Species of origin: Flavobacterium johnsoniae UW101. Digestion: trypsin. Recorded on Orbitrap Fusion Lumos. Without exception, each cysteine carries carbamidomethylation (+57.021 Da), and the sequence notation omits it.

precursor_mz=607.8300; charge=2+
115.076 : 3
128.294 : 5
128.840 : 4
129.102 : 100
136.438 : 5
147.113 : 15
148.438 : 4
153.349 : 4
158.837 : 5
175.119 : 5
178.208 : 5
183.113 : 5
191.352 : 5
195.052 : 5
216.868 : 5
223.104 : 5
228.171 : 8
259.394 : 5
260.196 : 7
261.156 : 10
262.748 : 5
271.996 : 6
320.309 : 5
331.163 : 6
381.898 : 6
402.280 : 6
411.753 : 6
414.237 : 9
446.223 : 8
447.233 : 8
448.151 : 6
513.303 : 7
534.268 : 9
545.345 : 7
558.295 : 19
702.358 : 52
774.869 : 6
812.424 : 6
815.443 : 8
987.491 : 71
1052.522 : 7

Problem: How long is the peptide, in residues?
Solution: Residue count: 11.

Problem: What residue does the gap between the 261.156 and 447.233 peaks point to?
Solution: Here the gap is 186.077, a match for tryptophan (W) with its residue mass of 186.079.

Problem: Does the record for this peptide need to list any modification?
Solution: None to report.

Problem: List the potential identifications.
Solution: VKGDIPASWNK (very high)

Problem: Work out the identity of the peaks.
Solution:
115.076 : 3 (unassigned)
128.294 : 5 (unassigned)
128.840 : 4 (unassigned)
129.102 : 100 (y1-18)
136.438 : 5 (unassigned)
147.113 : 15 (y1)
148.438 : 4 (unassigned)
153.349 : 4 (unassigned)
158.837 : 5 (unassigned)
175.119 : 5 (unassigned)
178.208 : 5 (unassigned)
183.113 : 5 (unassigned)
191.352 : 5 (unassigned)
195.052 : 5 (unassigned)
216.868 : 5 (unassigned)
223.104 : 5 (unassigned)
228.171 : 8 (b2)
259.394 : 5 (unassigned)
260.196 : 7 (unassigned)
261.156 : 10 (y2)
262.748 : 5 (unassigned)
271.996 : 6 (unassigned)
320.309 : 5 (unassigned)
331.163 : 6 (unassigned)
381.898 : 6 (unassigned)
402.280 : 6 (unassigned)
411.753 : 6 (unassigned)
414.237 : 9 (int(KGDI))
446.223 : 8 (unassigned)
447.233 : 8 (y3)
448.151 : 6 (unassigned)
513.303 : 7 (b5)
534.268 : 9 (y4)
545.345 : 7 (unassigned)
558.295 : 19 (y10(2+))
702.358 : 52 (y6)
774.869 : 6 (unassigned)
812.424 : 6 (unassigned)
815.443 : 8 (y7)
987.491 : 71 (y9)
1052.522 : 7 (unassigned)